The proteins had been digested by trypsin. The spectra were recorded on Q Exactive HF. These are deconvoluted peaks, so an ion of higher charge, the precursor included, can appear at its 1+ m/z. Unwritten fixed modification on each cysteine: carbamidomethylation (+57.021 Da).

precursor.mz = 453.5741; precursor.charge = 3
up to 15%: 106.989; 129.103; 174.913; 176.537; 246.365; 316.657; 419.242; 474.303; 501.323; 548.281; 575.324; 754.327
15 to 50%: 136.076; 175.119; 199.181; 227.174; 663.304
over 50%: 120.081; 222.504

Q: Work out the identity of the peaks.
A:
  175.119 y1
  199.181 a2
  227.174 b2
  419.242 y3
  548.281 y4
  663.304 y5

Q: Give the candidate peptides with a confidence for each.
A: LLVQNQDEMIR
Match probability: 0.99